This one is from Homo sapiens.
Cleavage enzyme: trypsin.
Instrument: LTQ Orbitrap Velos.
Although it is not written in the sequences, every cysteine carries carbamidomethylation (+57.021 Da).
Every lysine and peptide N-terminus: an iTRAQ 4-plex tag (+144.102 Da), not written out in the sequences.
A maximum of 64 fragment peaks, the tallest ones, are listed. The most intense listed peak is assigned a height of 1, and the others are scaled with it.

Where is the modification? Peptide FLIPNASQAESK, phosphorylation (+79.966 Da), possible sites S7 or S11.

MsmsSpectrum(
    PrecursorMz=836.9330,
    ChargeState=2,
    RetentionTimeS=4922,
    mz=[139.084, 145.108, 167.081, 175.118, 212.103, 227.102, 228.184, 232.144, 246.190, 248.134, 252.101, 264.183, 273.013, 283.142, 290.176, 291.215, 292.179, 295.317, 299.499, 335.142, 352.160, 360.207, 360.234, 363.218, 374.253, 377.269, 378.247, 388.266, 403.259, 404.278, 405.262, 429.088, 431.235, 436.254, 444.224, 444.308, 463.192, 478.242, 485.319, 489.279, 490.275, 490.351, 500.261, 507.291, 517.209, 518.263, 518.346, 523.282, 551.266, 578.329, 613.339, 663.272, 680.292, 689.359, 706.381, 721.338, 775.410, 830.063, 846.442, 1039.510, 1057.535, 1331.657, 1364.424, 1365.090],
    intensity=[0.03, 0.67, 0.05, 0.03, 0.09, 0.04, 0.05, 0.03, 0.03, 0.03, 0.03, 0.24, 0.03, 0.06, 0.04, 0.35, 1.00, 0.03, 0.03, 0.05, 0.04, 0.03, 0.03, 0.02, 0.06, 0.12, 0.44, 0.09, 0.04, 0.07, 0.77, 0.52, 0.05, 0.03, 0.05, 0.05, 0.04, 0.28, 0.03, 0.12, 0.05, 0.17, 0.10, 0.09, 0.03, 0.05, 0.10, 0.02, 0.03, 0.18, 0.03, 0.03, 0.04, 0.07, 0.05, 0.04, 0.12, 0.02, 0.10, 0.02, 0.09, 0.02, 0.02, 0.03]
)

The position is S7, as in FLIPNAS[+79.9663]QAESK. Take y2 at 378.247, y3 at 507.291 and y4 at 578.329: this evidence fits S7 and not S11.

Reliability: 0.99
Fragment matches: 145.108 whole tag | 212.103 internal PN | 264.183 a1 | 283.142 internal PNA | 291.215 y1 | 292.179 b1 | 360.234 y2-H2O | 377.269 a2 | 378.247 y2 | 405.262 b2 | 489.279 y3-H2O | 490.351 a3 | 507.291 y3 | 518.346 b3 | 578.329 y4 | 689.359 y5-NH3 | 706.381 y5 | 775.410 y6-H3PO4 | 846.442 y7-H3PO4 | 1057.535 y9-H3PO4